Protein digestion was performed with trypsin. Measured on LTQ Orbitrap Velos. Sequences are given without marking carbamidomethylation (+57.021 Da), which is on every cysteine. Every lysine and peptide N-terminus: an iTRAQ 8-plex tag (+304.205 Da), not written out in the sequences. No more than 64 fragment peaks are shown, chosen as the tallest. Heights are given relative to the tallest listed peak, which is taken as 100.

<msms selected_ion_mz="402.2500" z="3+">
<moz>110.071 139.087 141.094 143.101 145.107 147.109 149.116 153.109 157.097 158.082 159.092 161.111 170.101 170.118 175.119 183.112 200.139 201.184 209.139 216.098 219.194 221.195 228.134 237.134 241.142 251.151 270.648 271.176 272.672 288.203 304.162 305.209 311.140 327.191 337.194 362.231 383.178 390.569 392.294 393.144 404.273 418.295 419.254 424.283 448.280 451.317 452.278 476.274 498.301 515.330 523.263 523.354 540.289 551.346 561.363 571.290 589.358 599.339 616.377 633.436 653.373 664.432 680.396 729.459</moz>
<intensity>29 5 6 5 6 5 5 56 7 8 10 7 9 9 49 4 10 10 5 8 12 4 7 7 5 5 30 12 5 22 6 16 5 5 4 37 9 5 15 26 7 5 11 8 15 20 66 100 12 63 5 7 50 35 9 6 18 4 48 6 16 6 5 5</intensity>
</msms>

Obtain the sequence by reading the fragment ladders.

Precursor m/z 402.2500, charge 3+, neutral mass 1203.728 Da.

y series, read from the C-terminus, beginning at water plus a proton (19.018):
y1 175.119: +156.101 = R
y2 288.203: +113.084 = L/I
y4 515.330: +227.127 = maybe A + R, or L/I + N, or Q + V; order not shown
y5 616.377: +101.047 = T
y6 729.459: +113.082 = L/I
Taking the last y ion from MH+ leaves 475.28 = maybe G + N, after taking off the terminal +304.21; order not shown

b series from the N-terminal end, starting value H+ (1.007):
b1 362.231: +361.224 = G with the terminal +304.21
b2 476.274: +114.043 = N
b3 589.358: +113.084 = L/I

From these steps alone: GNLT{227.127}LR. L is written for L/I.

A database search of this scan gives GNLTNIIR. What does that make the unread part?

- NI: calculated 227.127, observed 227.127
The whole peptide comes to 1203.724 Da, against 1203.728 measured.

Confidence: confident, 99%
What each peak is: 175.119 -> y1; 271.176 -> y2-NH3; 288.203 -> y2; 362.231 -> b1; 448.280 -> a2; 476.274 -> b2; 498.301 -> y4-NH3; 515.330 -> y4; 561.363 -> a3; 589.358 -> b3; 616.377 -> y5; 729.459 -> y6